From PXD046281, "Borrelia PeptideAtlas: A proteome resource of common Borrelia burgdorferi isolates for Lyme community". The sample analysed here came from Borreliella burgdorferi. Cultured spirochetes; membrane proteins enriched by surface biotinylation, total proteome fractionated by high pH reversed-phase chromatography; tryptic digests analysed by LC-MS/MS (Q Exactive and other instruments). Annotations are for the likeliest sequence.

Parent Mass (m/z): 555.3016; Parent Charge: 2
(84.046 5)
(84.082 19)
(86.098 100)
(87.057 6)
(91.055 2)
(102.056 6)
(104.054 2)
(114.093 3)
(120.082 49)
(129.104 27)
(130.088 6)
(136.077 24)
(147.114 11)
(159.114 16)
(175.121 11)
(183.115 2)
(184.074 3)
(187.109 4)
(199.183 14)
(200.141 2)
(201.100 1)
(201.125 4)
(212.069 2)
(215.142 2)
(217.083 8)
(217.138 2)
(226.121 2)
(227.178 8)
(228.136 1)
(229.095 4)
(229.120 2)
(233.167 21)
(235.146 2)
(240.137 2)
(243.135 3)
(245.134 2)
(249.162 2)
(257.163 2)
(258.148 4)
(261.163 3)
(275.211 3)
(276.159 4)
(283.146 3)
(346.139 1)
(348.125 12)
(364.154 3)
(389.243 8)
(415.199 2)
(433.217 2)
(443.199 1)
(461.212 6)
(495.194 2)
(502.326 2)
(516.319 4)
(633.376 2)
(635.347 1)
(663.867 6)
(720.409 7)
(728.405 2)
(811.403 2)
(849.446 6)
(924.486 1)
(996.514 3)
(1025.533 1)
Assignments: 147.114 (y1 +K), 261.163 (y2 +N), 389.243 (y3 +K), 502.326 (y4 +L), 996.514 (y8), 495.194 (b4), 849.446 (b7 +LLK), 129.104 (y1-18), 130.088 (y1-17), 84.046 (Imm-E-18), 84.082 (Imm-K-17), 86.098 (Imm-L/I), 87.057 (Imm-N), 102.056 (Imm-E)
What it could be:
  IAET[Phospho]LLKNK (0.99)
PTMs: phosphorylation on T4; Monoisotopic mass: 1108.5893 Da; Mass error: -0.6 ppm; Bond coverage: 6 of 8; Measured neutral mass: 1108.589 Da